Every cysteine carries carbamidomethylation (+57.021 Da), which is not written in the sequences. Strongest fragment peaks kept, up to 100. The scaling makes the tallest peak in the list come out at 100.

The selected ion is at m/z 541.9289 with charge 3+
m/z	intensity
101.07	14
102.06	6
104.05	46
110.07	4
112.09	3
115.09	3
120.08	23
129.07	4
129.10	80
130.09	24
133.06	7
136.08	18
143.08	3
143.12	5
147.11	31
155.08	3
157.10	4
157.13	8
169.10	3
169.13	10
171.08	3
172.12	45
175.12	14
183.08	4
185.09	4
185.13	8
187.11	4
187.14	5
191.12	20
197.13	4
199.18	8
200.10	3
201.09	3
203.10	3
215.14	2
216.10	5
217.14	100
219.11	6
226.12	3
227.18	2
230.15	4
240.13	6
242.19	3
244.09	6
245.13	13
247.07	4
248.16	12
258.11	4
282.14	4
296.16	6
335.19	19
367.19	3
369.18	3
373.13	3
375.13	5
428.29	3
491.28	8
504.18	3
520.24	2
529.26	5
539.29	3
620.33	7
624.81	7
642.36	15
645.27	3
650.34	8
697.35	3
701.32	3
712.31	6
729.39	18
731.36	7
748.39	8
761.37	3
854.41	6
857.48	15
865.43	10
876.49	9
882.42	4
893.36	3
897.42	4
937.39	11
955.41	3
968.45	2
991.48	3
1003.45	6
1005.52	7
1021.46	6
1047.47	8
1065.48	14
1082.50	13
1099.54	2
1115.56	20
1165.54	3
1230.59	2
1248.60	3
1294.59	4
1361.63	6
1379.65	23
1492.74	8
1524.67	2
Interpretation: MIMDQEKQEGVSTK (confident, 99%)
Mods: none
Molecular formula: C66H114N18O25S2
Calculated monoisotopic mass: 1622.7644 Da
Share of listed intensity explained: 47%
Bonds covered: 11 of 13
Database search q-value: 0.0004
Labelled peaks: 101.07 Q immonium | 102.06 E immonium | 104.05 M immonium | 129.10 y(1)-H2O | 130.09 y(1)-NH3 | 147.11 y(1) | 217.14 a(2) | 230.15 y(2)-H2O | 245.13 b(2) | 248.16 y(2) | 335.19 y(3) | 373.13 int DQE | 375.13 int MDQ | 491.28 y(5) | 504.18 int MDQE | 620.33 y(6) | 624.81 y(11)++ | 731.36 y(7)-NH3 | 748.39 y(7) | 876.49 y(8) | 1005.52 y(9) | 1230.59 y(11)-H2O | 1248.60 y(11) | 1379.65 y(12) | 1492.74 y(13)

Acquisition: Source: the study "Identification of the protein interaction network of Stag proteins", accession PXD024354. The origin of the sample is Homo sapiens. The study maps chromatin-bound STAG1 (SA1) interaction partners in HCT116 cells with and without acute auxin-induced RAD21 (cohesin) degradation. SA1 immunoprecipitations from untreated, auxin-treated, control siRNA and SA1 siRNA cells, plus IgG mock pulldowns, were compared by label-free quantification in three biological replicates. Recorded for this sample: strain: HCT116 RAD21-mAID-mClover OsTIR1; material: chromatin-bound protein immunoprecipitate. For digestion, trypsin was used. Spectra from Q Exactive. These are deconvoluted peaks, so an ion of higher charge, the precursor included, can appear at its 1+ m/z.